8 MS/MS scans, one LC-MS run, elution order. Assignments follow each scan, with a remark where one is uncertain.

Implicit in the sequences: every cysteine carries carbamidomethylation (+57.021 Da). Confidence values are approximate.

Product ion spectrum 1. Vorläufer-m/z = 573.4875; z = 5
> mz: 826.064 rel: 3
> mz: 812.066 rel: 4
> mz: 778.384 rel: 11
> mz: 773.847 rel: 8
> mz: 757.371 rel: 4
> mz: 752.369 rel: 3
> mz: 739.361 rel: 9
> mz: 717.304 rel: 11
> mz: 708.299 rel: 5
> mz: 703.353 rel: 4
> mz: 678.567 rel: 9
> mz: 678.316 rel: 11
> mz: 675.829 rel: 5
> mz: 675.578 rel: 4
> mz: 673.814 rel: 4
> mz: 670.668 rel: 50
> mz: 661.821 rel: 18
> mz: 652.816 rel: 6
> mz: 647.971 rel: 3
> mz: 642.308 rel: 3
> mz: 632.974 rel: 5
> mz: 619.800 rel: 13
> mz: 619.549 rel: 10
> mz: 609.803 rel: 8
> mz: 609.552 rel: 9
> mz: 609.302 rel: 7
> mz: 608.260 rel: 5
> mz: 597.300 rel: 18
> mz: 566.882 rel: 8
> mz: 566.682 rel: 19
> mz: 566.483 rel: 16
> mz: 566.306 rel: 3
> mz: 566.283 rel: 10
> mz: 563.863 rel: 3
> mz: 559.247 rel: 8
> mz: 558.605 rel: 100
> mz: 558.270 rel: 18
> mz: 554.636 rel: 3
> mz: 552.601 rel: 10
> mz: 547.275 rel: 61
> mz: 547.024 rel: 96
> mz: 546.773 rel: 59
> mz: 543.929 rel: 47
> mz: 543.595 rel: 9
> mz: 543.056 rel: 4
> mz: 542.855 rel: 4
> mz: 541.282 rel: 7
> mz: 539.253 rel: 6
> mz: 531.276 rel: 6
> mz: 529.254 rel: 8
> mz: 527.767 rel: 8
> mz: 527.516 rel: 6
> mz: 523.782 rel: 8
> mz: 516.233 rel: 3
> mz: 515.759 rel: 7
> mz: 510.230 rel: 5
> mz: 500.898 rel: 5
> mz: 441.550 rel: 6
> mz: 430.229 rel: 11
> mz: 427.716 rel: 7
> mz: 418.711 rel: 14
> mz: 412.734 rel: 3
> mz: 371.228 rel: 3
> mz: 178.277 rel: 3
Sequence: KLEPPPKDPEQEDQGHALPPETPADK, probable, 90%
Identified fragments: {"371.228": "b3", "418.711": "y8-H2O++", "427.716": "y8++", "430.229": "y4", "531.276": "y5", "566.306": "b10++", "632.974": "b17+++", "642.308": "y6-H2O", "670.668": "b18+++", "739.361": "y7-H2O", "752.369": "b13++", "757.371": "y7", "778.384": "b21+++", "812.066": "b22+++"}

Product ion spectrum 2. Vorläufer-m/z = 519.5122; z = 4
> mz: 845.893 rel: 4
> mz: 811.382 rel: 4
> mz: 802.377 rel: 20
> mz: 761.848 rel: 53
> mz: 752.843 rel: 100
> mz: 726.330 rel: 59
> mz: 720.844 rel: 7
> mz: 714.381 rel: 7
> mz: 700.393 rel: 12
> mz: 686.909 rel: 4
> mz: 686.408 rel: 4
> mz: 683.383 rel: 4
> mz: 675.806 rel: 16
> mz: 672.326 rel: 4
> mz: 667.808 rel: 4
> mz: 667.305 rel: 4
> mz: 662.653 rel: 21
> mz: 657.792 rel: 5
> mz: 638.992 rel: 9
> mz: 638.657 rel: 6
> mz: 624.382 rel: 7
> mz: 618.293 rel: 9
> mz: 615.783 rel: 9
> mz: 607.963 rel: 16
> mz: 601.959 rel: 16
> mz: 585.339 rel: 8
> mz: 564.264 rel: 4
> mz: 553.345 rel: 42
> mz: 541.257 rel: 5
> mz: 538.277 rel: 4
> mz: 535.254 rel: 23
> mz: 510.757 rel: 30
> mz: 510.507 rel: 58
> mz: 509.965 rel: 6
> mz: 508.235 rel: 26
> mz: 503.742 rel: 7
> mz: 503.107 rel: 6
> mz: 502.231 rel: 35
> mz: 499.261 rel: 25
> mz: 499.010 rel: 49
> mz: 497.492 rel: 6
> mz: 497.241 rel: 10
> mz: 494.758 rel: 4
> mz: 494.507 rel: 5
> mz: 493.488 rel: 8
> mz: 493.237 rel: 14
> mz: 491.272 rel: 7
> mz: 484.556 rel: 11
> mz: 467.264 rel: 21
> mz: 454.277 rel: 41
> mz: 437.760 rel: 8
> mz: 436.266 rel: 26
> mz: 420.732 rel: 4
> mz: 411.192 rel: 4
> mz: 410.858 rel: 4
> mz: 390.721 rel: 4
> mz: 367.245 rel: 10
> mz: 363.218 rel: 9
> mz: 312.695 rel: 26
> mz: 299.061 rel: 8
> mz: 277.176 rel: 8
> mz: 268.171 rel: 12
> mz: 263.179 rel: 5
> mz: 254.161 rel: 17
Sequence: RPLSVATDNM(ox)M(ox)LEFYKK, secure, 99%
Identified fragments: {"254.161": "b2", "268.171": "b5-H2O++", "277.176": "b5++", "312.695": "b6++", "363.218": "b7++", "367.245": "b3", "420.732": "b8++", "436.266": "b4-H2O", "454.277": "b4", "484.556": "y11+++", "508.235": "y12+++", "541.257": "y13+++", "553.345": "b5", "585.339": "y4", "607.963": "y15+++", "615.783": "b11-H2O++", "618.293": "y9++", "624.382": "b6", "672.326": "b12-H2O++", "675.806": "y10++", "714.381": "y5", "726.330": "y11++", "752.843": "y12-H2O++", "761.848": "y12++", "802.377": "y13-H2O++", "811.382": "y13++", "845.893": "y14-H2O++"}

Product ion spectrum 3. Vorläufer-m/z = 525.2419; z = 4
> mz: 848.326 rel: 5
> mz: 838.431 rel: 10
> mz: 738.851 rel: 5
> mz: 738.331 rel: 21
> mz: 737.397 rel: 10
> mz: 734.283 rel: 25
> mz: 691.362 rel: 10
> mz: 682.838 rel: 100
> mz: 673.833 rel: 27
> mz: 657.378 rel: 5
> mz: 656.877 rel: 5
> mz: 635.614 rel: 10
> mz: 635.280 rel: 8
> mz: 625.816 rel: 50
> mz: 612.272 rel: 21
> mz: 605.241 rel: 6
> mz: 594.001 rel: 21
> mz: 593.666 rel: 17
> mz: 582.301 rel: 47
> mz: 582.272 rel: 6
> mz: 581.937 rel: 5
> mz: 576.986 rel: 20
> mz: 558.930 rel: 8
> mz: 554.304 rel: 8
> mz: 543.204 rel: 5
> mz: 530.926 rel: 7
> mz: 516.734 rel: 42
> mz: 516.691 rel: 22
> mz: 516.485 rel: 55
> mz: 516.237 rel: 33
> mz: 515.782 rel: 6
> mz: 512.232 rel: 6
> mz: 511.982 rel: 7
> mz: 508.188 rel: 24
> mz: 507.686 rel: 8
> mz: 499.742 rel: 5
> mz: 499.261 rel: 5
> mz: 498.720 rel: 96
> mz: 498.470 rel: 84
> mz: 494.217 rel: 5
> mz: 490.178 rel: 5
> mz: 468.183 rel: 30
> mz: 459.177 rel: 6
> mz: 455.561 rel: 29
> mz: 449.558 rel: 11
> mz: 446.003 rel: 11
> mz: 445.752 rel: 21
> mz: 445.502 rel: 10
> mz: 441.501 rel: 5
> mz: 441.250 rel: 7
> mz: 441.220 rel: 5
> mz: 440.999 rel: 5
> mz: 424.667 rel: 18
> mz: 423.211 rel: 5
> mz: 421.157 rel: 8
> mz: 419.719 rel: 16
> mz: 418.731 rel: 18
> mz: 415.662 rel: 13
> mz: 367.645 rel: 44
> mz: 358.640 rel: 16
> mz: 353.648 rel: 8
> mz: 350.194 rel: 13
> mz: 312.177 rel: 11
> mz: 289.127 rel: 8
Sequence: CLM(ox)SPENSDPLFHLEHR, secure, 99%
Identified fragments: {"312.177": "y2", "350.194": "y8+++", "419.719": "y6++", "421.157": "b3", "423.211": "y3-H2O", "441.220": "y3", "455.561": "y11+++", "490.178": "b4-H2O", "508.188": "b4", "515.782": "y8-H2O++", "530.926": "y13+++", "543.204": "internal PENSD", "554.304": "y4", "582.301": "y9++", "605.241": "b5", "625.816": "y10++", "673.833": "y11-H2O++", "682.838": "y11++", "691.362": "y5", "734.283": "b6", "737.397": "internal PLFHLE", "738.851": "y12-NH3++", "838.431": "y6", "848.326": "b7"}

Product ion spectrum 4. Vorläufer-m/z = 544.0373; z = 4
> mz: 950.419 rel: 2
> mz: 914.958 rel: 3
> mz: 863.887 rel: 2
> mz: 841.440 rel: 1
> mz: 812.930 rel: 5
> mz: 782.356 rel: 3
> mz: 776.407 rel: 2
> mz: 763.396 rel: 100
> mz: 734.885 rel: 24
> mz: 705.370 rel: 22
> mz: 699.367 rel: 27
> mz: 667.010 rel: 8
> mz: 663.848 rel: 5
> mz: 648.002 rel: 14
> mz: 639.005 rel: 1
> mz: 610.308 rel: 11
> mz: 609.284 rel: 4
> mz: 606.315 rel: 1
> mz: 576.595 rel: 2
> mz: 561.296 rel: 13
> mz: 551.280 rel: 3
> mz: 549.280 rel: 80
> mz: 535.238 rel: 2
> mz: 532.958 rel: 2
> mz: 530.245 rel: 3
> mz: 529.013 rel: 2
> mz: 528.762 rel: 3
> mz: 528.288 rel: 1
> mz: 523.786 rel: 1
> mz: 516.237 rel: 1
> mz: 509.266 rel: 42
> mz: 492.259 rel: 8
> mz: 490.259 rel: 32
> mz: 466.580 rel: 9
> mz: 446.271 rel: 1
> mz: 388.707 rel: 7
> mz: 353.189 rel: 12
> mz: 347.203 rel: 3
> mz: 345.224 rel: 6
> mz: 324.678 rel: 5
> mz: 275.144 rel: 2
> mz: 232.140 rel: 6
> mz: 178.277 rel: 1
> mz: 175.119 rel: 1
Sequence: HIDQQIHGGLLGGAAGVGM(ox)LGR, probable, 90%
Identified fragments: {"175.119": "y1", "232.140": "y2", "275.144": "y5++", "324.678": "y6++", "345.224": "y3", "353.189": "y7++", "388.707": "y8++", "466.580": "b14+++", "490.259": "b15+++", "492.259": "y4", "509.266": "b16+++", "549.280": "y5", "561.296": "b18+++", "610.308": "b19+++", "648.002": "b20+++", "663.848": "b13++", "667.010": "b21+++", "699.367": "b14++", "705.370": "y7", "734.885": "b15++", "763.396": "b16++", "776.407": "y8", "812.930": "b17++", "841.440": "b18++", "914.958": "b19++"}

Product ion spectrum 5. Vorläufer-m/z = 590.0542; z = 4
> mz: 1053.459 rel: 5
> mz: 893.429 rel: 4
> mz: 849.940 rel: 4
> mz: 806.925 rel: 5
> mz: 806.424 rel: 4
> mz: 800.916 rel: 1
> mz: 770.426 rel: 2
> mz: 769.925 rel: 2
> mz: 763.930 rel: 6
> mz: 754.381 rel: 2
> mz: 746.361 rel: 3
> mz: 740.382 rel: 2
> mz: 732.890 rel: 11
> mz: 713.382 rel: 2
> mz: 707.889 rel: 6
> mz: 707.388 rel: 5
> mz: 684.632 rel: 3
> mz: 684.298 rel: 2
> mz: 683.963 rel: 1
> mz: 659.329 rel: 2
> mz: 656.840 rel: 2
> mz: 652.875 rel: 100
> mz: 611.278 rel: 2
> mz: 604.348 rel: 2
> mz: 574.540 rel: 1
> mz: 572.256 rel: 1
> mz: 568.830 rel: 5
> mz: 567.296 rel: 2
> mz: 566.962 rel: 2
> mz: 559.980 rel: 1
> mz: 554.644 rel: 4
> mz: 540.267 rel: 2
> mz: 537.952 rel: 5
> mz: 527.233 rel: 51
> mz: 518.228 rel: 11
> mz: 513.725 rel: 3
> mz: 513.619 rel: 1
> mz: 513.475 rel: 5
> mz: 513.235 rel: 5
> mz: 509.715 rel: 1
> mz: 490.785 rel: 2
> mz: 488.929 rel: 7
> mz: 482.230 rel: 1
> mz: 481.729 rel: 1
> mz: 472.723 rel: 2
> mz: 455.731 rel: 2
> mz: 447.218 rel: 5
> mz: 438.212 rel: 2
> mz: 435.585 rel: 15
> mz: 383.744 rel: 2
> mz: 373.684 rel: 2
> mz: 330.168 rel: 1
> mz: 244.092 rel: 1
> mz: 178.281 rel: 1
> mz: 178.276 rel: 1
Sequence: TRQCLSFCPAGVPIRDPNIR, probable, 90%
Identified fragments: {"330.168": "b5++", "373.684": "b6++", "435.585": "y12+++", "438.212": "b7-H2O++", "447.218": "b7++", "488.929": "y13+++", "490.785": "y8++", "518.228": "b8-H2O++", "527.233": "b8++", "537.952": "y14+++", "566.962": "y15+++", "567.296": "y15+++ isotope", "568.830": "y10++", "604.348": "y11++", "611.278": "b10++", "652.875": "y12++", "659.329": "b5", "732.890": "y13++", "746.361": "b6", "770.426": "y6", "806.424": "y14++", "806.925": "y14++ isotope", "849.940": "y15++", "893.429": "b7", "1053.459": "b8"}

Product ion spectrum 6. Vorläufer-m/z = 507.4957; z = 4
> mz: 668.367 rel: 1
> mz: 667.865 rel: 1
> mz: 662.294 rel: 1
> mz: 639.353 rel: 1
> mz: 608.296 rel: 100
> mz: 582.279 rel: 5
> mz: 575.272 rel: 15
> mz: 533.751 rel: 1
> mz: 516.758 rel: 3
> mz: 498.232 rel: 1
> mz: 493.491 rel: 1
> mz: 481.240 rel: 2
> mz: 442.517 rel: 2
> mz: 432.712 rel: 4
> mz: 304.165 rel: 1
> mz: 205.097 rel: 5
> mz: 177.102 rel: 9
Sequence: GFVRPFCMAYISADQHK, probable, 90%
Identified fragments: {"177.102": "a2", "205.097": "b2", "304.165": "b3", "432.712": "b7++", "481.240": "y8++", "498.232": "b8++", "516.758": "y9++", "533.751": "b9++", "575.272": "y14+++", "582.279": "y10++", "608.296": "y15+++", "662.294": "y11++"}

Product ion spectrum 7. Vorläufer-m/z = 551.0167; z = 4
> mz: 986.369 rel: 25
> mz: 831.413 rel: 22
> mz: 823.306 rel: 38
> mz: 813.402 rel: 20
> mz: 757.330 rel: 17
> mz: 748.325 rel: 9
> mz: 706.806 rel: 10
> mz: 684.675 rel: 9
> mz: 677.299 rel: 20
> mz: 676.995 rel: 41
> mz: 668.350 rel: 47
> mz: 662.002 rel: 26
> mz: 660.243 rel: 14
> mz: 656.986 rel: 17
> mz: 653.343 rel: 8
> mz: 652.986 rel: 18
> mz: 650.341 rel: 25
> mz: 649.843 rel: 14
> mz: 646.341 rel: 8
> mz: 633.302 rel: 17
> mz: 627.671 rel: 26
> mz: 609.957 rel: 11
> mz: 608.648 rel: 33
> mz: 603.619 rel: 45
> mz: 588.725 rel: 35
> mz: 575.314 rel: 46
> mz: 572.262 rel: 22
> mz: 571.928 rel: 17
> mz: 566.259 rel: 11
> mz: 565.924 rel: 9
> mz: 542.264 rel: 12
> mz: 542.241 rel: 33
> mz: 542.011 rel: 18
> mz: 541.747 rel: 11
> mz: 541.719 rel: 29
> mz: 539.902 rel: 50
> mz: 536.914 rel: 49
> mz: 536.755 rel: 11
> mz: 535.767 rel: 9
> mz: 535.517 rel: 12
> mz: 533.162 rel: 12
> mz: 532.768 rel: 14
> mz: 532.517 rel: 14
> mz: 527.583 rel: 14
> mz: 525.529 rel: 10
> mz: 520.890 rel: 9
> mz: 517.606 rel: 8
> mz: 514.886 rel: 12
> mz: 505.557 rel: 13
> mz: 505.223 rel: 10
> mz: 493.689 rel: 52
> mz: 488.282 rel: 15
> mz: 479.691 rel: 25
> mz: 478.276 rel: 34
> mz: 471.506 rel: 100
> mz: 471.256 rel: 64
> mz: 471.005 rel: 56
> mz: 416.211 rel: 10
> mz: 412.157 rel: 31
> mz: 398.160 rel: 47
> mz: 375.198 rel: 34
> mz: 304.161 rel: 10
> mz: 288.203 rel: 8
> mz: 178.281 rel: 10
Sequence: HMGASDHYVLPGM(ox)TLSLAER, uncertain, 50% or HM(ox)GASDHYVLPGMTLSLAER, uncertain, 40%
Same sequence; the site is what is uncertain.
Identified fragments for the leading candidate: {"304.161": "y2", "375.198": "y3", "471.256": "y4-NH3", "488.282": "y4", "505.223": "b14+++", "505.557": "b14+++ isotope", "571.928": "b16+++", "572.262": "b16+++ isotope", "575.314": "y5", "706.806": "b13++", "748.325": "b14-H2O++", "757.330": "b14++"}

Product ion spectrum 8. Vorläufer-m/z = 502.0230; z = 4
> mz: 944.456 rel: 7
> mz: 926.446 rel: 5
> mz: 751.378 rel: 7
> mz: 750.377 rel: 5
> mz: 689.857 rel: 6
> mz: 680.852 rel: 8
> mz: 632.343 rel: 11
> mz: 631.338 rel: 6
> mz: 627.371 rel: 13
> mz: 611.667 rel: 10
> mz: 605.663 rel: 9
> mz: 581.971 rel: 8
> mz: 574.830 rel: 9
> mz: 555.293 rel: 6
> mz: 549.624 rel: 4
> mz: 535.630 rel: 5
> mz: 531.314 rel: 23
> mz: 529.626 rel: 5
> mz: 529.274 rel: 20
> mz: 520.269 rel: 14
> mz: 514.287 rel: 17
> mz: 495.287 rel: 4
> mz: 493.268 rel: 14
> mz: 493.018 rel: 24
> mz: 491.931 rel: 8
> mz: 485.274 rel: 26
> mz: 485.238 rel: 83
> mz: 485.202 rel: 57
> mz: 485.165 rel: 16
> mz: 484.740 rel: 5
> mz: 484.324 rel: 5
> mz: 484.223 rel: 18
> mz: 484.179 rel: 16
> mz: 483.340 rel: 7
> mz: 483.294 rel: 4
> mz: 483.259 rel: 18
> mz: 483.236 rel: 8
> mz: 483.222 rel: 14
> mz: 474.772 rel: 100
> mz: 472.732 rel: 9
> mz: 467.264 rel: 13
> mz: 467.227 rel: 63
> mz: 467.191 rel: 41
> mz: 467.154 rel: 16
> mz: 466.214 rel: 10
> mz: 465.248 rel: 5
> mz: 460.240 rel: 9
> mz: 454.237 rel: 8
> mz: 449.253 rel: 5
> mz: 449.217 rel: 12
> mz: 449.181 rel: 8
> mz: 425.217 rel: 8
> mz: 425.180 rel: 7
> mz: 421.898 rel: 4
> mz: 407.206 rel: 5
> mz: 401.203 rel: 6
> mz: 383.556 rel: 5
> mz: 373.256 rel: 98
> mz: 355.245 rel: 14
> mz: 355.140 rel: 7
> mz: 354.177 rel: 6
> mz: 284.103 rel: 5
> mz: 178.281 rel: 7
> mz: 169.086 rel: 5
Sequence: ATDLLLDDSLVSLFGNRR, probable, 90%
Identified fragments: {"383.556": "y10+++", "401.203": "b4", "421.898": "y11+++", "460.240": "y12+++", "474.772": "y8++", "514.287": "b5", "531.314": "y9++", "535.630": "y14+++", "574.830": "y10++", "611.667": "y16+++", "627.371": "b6", "632.343": "y11++", "680.852": "y12-H2O++", "689.857": "y12++", "926.446": "b9-H2O", "944.456": "b9"}

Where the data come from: The specimen is from Mus musculus. Recorded for this sample: material: hippocampal synaptosomes; treatment: DSSO cross-linking. Digestion: trypsin. Instrument: LTQ Orbitrap (fragmentation by CID).